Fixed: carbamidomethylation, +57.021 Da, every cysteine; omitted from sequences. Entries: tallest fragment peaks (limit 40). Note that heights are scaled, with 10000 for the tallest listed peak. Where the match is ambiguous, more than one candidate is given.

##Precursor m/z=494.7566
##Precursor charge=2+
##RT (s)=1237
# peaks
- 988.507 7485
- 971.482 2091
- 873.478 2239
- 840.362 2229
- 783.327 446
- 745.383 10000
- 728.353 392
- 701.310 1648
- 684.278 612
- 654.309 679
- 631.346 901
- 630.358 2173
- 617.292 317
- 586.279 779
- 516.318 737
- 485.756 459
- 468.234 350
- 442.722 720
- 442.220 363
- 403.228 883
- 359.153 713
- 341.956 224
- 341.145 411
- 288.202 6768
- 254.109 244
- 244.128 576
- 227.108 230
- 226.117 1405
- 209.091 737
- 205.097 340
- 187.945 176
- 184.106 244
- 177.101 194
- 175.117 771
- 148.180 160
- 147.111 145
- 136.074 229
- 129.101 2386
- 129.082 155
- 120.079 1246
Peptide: DKDNLDLR (very high)
Explained intensity: 72%; Bond coverage: 7 of 7; Protein: Enoyl-CoA hydratase domain-containing protein 3, mitochondrial (Dmel\CG6984, Q7K1C3); Protein positions: 71-78; Species: Drosophila melanogaster; Order taken from the database: none
Fragment annotation:
745.383 y6
988.507 precursor
288.202 y2
873.478 y7
630.358 y5
701.310 b6
226.117 b2-H2O
403.228 y3
586.279 b5
175.117 y1
516.318 y4
359.153 b3
684.278 b6-NH3
244.128 b2
485.756 precursor-H2O 2+
341.145 b3-H2O
728.353 y6-NH3

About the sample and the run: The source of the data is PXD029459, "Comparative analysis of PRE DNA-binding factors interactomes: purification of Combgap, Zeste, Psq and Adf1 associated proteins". Species of origin: Drosophila melanogaster. Recorded for this sample: strain: S2 cells; material: nuclear extract; extract: immunoprecipitation eluate. The proteins had been digested by trypsin. For these measurements the instrument was Orbitrap Fusion Lumos.